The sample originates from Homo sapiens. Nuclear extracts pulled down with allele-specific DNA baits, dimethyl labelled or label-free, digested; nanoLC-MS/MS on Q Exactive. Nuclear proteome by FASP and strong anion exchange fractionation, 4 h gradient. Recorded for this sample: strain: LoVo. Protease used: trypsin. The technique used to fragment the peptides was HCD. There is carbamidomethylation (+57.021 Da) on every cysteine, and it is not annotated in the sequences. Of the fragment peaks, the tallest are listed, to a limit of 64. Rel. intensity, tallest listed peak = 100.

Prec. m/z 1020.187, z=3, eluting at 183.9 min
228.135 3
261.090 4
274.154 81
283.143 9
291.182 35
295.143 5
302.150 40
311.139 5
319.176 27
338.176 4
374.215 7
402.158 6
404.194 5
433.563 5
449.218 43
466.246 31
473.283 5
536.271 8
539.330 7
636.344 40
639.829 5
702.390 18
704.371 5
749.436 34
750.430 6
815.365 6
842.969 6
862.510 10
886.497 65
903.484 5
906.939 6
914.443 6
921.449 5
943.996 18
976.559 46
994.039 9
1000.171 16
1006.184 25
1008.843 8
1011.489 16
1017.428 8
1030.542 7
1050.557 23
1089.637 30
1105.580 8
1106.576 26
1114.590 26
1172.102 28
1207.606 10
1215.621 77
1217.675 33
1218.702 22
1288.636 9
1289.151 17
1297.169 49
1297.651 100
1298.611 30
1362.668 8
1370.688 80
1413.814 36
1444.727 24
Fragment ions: y3 = 374.215, y4 = 473.283, y5 = 636.344, y6 = 749.436, y7 = 862.510, y8 = 976.559, y9 = 1089.637, y12 = 1413.814, y14^2 = 842.969, y15^2 = 886.497, y16^2 = 943.996, y18^2 = 1050.557, y19^2 = 1114.590, y20^2 = 1172.102, y21^2 = 1215.621, y22^2 = 1297.169, y23^2 = 1370.688, b2 = 319.176, b3 = 466.246, y19-H2O^2 = 1105.580, y22-NH3^2 = 1288.636, b2-NH3 = 302.150, b3-NH3 = 449.218, a2 = 291.182, int. VQ = 228.135, int. FY-CO = 283.143, int. FF = 295.143, int. FY = 311.139
Best match: (+43.01)-KFFYSDQNVDSRDPVQLNLLYVQAR 95%
Mods: carbamylation on the N-terminus
Formula: C137H208N38O42
Calculated mass: 3057.5308 Da
Intensity explained: 59%
Bonds covered: 17 of 24